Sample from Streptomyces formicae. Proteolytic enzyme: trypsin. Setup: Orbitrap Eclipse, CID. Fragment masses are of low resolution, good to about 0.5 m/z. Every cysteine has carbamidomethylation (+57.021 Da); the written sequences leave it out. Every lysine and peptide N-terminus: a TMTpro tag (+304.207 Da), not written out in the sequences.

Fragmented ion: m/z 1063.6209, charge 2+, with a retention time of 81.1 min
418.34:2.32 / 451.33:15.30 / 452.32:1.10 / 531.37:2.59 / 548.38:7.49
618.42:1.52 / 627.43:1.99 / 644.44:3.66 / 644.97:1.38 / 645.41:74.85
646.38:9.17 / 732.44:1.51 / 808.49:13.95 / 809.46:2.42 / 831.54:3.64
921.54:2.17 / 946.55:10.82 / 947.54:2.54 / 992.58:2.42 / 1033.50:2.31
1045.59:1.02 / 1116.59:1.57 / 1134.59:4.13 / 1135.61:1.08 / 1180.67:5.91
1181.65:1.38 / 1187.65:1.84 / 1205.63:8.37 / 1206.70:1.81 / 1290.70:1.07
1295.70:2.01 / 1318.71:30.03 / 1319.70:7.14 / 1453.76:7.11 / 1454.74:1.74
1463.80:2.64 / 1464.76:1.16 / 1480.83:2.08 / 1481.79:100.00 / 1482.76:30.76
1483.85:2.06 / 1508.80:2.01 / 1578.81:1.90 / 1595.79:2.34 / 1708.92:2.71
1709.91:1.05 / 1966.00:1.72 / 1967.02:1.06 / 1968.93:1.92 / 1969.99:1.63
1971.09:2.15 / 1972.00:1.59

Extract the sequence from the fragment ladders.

Precursor m/z 1063.6209 at 2+ works out to 2125.227 Da neutral mass.

y series | from C-terminus | start H2O + H+ (19.018):
y1 451.33: +432.31 = K(+304.21)
y2 548.38: +97.05 = P
y3 645.41: +97.03 = P
y4 808.49: +163.08 = Y
y5 921.54: +113.05 = L/I
y6 992.58: +71.04 = A
y8 1180.67: +188.09 = a mass that would fit G + M, or S + T
y9 1295.70: +115.03 = D
y? 1508.80: +213.10 = a mass that would fit G + R, or N + V
y? 1595.79: +86.99 = S
y? 1708.92: +113.13 = L/I
Gap from the last y ion to MH+: 417.31 = L/I with the terminal +304.21

b-ion series, N-terminus onward, starting at 1.007 (a proton):
b1 418.34: +417.33 = L/I with the terminal +304.21
b3 618.42: +200.08 = a mass that would fit A + E, or L/I + S, or T + V
b? 732.44: +114.02 = maybe N, or G + G
b? 831.54: +99.10 = V
b? 946.55: +115.01 = D
b? 1033.50: +86.95 = S
b? 1134.59: +101.09 = T
b? 1205.63: +71.04 = A
b? 1318.71: +113.08 = L/I
b? 1481.79: +163.08 = Y
MH+ minus water minus the last b ion: 626.43 = an unresolved gap

What the steps support is LLS[114.02]VDSTALYPPK; they leave the rest open. Leu and Ile weigh the same, so both are written L.

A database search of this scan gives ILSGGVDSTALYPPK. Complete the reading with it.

The gap of 114.02 is GG, calculated 114.043.
Total: 2125.228 Da calculated, 2125.227 Da from the precursor.

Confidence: confident
Fragment matches:
1481.79: b12+
645.41: y3+
1482.76: b12+ isotope
1318.71: b11+
451.33: y1+
808.49: y4+
946.55: b7+
646.38: y3+ isotope
1205.63: b10+
548.38: y2+
1319.70: b11+ isotope
1453.76: a12+
1180.67: y8+
1134.59: b9+
831.54: b6+
1708.92: y14+
1463.80: b12-H2O+
947.54: b7+ isotope
992.58: y6+
809.46: y4+ isotope
1595.79: y13+
418.34: b1+
1033.50: b8+
921.54: y5+
1295.70: y9+
1508.80: y12+
627.43: y3-H2O+
1187.65: b10-H2O+
1206.70: b10+ isotope
1116.59: b9-H2O+
618.42: b3+
732.44: b5+
1181.65: y8+ isotope
452.32: y1+ isotope
1135.61: b9+ isotope
1709.91: y14+ isotope